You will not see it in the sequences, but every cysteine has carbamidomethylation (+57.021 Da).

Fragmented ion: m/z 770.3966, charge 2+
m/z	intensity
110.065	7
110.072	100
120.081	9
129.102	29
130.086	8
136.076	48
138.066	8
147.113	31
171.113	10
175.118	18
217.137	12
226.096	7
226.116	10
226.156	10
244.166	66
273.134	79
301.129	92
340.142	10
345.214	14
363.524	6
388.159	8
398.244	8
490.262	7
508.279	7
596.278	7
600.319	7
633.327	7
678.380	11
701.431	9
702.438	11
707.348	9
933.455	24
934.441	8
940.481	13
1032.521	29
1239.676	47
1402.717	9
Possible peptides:
- HYSLVFDAVYTPK [99%]
Molecular formula: C74H106N16O20
Bonds covered: 10 of 12
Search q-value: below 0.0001
From protein: shikimate dehydrogenase (NADP(+)) (LOC543548, O65917)
Matched peaks: 147.113 y1 +K, 244.166 y2 +P, 345.214 y3 +T, 508.279 y4 +Y, 678.380 y6 +AV, 940.481 y8 +FD, 1239.676 y11 +SLV, 1402.717 y12 +Y, 301.129 b2 +HY, 388.159 b3 +S, 600.319 b5 +LV, 933.455 b8 +FDA, 1032.521 b9 +V, 129.102 y1-18, 130.086 y1-17, 226.156 y2-18, 490.262 y4-18, 273.134 a2, 171.113 internal AV, 110.072 Imm-H, 120.081 Imm-F, 136.076 Imm-Y

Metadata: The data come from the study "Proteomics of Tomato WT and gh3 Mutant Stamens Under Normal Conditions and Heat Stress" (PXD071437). The sample derives from Solanum lycopersicum. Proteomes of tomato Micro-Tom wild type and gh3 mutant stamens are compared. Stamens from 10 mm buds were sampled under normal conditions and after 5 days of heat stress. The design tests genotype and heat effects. Conditions of this sample: strain: Micro-Tom; material: stamens from 10 mm floral buds. Enzyme used for proteolysis: trypsin. The data come from Q Exactive.